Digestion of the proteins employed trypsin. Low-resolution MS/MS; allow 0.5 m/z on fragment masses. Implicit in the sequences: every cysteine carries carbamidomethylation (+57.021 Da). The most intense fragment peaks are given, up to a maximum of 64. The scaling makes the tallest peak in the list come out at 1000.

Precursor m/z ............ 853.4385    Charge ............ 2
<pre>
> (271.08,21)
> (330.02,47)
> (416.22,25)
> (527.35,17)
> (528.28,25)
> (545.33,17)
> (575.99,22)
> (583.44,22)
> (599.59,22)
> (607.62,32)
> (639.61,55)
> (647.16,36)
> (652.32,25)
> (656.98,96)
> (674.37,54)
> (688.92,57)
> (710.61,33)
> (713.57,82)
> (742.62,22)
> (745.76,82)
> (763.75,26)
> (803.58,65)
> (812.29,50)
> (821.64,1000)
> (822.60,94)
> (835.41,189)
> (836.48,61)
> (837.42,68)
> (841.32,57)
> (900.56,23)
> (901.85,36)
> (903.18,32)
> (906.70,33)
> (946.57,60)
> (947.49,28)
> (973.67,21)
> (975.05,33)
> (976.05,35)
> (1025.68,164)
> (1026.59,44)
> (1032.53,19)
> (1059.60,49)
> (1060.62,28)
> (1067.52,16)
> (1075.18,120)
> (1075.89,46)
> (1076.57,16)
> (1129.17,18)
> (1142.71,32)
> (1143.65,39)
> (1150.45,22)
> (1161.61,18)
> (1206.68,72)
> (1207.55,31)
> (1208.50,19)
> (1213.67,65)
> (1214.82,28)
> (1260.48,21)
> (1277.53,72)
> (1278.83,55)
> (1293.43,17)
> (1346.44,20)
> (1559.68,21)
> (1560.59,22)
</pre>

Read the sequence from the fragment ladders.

The precursor sits at m/z 853.4385 with charge 2+, so the neutral mass is 1704.862 Da.

The y-ion series, read from the C-terminus, with a start of 19.018 (water plus a proton):
y ion 416.22: +397.20 = an open gap
y ion 545.33: +129.11 = E
y ion 674.37: +129.04 = E
y ion 803.58: +129.21 = E
y ion 946.57: +142.99 = an open gap
y ion 1059.60: +113.03 = L/I
y ion 1206.68: +147.08 = tentatively F, or M(+15.99)
y ion 1277.53: +70.85 = A
MH+ - last y ion: 428.34 = an open gap

From the N-terminus, the b series, with one proton (1.007) as its origin:
b ion 330.02: +329.01 = an open gap
b ion 647.16: +317.14 = a gap that fits M + W (order open)
b ion 1032.53: +385.37 = an open gap
b ion 1161.61: +129.08 = E
b ion 1559.68: +398.07 = an open gap
Delta (MH+ - H2O - last b): 128.18 = K/Q

Between the cleavages of b 330.02 and y 1277.53, by the precursor mass: 99.33 = V
Between the cleavages of b 1559.68 and y 416.22, by the precursor mass: 269.02 = a gap that fits L/I + R (order open)

That gives [gap 329.01]VA[gap 147.08]L[gap 142.99]EEE[gap 269.02](K/Q); these steps do not settle the rest. L stands for leucine or isoleucine, which have the same mass.

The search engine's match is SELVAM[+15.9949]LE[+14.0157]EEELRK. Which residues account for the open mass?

The gap of 329.01 is SEL, calculated 329.159.
The gap of 147.08 is M[+15.9949], calculated 147.035.
The gap of 142.99 is E[+14.0157], calculated 143.058.
The gap of 269.02 is LR, calculated 269.185.
The peptide's calculated mass is 1704.860 Da.

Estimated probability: 0.85
Peaks accounted for:
ion	m/z
y3	416.22
y4	545.33
y5	674.37
y6	803.58
y7	946.57
y8	1059.60
y9	1206.68
y10	1277.53
y11++	688.92
y12++	745.76
b3	330.02
b6	647.16
b9	1032.53
b10	1161.61
b13	1559.68
y4-H2O	527.35
y4-NH3	528.28
b10-H2O	1143.65
y7 13C	947.49
y8 13C	1060.62
y9 13C	1207.55
b13 13C	1560.59